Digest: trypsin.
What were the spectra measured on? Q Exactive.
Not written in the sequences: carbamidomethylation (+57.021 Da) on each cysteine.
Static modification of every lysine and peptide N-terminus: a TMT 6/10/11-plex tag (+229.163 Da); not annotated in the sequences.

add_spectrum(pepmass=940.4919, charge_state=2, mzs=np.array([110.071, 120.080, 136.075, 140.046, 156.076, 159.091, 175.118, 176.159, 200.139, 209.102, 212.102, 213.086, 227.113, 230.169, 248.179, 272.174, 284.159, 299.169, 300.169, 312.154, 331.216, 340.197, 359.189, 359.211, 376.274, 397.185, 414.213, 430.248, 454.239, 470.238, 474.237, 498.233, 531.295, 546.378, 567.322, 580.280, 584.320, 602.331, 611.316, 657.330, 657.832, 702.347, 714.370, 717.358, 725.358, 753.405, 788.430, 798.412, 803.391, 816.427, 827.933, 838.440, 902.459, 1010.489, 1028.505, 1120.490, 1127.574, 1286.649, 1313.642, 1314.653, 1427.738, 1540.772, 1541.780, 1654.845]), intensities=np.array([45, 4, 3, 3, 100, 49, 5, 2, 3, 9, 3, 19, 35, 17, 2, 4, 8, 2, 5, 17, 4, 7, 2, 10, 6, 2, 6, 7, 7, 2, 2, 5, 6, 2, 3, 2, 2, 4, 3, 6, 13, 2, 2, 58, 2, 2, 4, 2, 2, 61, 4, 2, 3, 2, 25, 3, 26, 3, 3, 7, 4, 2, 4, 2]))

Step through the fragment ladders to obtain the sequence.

Charge 2+ and m/z 940.4919 put the neutral mass of the precursor at 1878.969 Da.

y series, read from the C-terminus, beginning at water plus a proton (19.018):
y1 156.076: +137.058 = H
y2 227.113: +71.037 = A
y3 340.197: +113.084 = L/I
y4 454.239: +114.042 = N
y5 567.322: +113.083 = L/I
y6 753.405: +186.083 = W
From the last y ion to the whole peptide (MH+): 1126.57 = a stretch of undetermined residues

b ladder from the N-terminus, baseline proton = 1.007:
b1 359.211: +358.204 = E with the terminal +229.16
b2 430.248: +71.037 = A
b3 531.295: +101.047 = T
b4 602.331: +71.036 = A
b5 717.358: +115.027 = D
b6 816.427: +99.069 = V
b8 1028.505: +212.078 = tentatively D + P, order unknown
b9 1127.574: +99.069 = V
b10 1313.642: +186.068 = W
b12 1540.772: +227.130 = tentatively A + R, or L/I + N, or Q + V, order unknown
Taking water and the last b ion from MH+ leaves 321.19 = a stretch of undetermined residues

So far the sequence reads EATADV[gap 212.078]VWLNLAH, with masses in place of the unread parts. L stands for leucine or isoleucine, which have the same mass.

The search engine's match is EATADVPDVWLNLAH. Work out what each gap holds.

212.078: PD, 212.080 by calculation
Whole peptide: calculated 1878.968 Da, measured 1878.969.

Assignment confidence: 99%
Annotation: 156.076 [y1]; 816.427 [b6]; 717.358 [b5]; 159.091 [immonium W]; 110.071 [immonium H]; 227.113 [y2]; 1127.574 [b9]; 1028.505 [b8]; 213.086 [internal PD]; 230.169 [intact tag]; 312.154 [internal DVP]; 359.211 [b1]; 209.102 [y2-H2O]; 454.239 [y4]; 430.248 [b2]; 340.197 [y3]; 531.295 [b3]; 414.213 [internal WLN]; 498.233 [internal PDVW]; 300.169 [internal WL]; 602.331 [b4]; 331.216 [a1]; 272.174 [internal WL-CO]; 788.430 [a6]; 1313.642 [b10]; 611.316 [internal PDVWL]; 567.322 [y5]; 798.412 [b6-H2O]; 584.320 [b4-H2O]; 1010.489 [b8-H2O]; 299.169 [internal NLA]; 725.358 [internal PDVWLN]; 1540.772 [b12]; 753.405 [y6]